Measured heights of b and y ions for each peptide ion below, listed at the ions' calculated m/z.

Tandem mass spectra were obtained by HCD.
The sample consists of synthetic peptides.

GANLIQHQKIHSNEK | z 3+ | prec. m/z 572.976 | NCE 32
129.07=25 <b2>,
147.11=46 <y1>,
243.11=46 <b3>,
276.16=6 <y2>,
356.19=19 <b4>,
390.20=5 <y3>,
428.24=5 <y7^2>,
477.23=27 <y4>,
492.27=13 <y8^2>,
560.80=51 <y9^2>,
614.29=32 <y5>,
624.83=35 <y10^2>,
681.37=100 <y11^2>,
727.37=19 <y6>,
737.91=52 <y12^2>,
785.91=8 <b14^2>,
794.93=62 <y13^2>,
855.47=8 <y7>,
983.53=6 <y8>,
1120.59=11 <y9>

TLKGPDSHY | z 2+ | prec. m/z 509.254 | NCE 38
182.08=12 <y1>,
215.14=13 <b2>,
309.63=5 <y5^2>,
319.14=46 <y2>,
400.26=7 <b4>,
402.19=33 <y7^2>,
406.17=37 <y3>,
418.72=1 <b8^2>,
458.73=3 <y8^2>,
521.20=6 <y4>,
612.34=3 <b6>,
618.25=30 <y5>,
675.27=100 <y6>,
699.37=3 <b7>,
803.37=55 <y7>,
836.43=1 <b8>,
916.45=1 <y8>

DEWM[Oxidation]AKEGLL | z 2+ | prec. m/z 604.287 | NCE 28
132.10=80 <y1>,
245.08=52 <b2>,
245.19=21 <y2>,
302.21=2 <y3>,
389.21=2 <y7^2>,
431.16=43 <b3>,
431.25=7 <y4>,
453.69=2 <b7^2>,
482.25=100 <y8^2>,
538.74=3 <b9^2>,
559.34=45 <y5>,
578.19=33 <b4>,
630.38=94 <y6>,
649.23=21 <b5>,
777.42=85 <y7>,
906.37=8 <b7>,
963.39=35 <b8>,
963.50=21 <y8>,
1076.47=20 <b9>

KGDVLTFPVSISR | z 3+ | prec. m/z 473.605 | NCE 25
175.12=2 <y1>,
186.12=1 <b2>,
262.15=5 <y2>,
307.68=3 <b6^2>,
329.70=100 <y6^2>,
375.24=8 <y3>,
381.21=2 <b7^2>,
400.22=5 <b4>,
403.23=11 <y7^2>,
429.74=5 <b8^2>,
462.27=96 <y4>,
513.30=12 <b5>,
561.34=33 <y5>,
614.35=42 <b6>,
658.39=95 <y6>,
761.42=86 <b7>,
805.46=4 <y7>,
957.54=2 <b9>

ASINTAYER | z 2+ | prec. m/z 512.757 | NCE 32
159.08=12 <b2>,
175.12=21 <y1>,
304.16=6 <y2>,
467.22=20 <y3>,
538.26=30 <y4>,
639.31=45 <y5>,
753.35=100 <y6>,
866.44=19 <y7>,
953.47=8 <y8>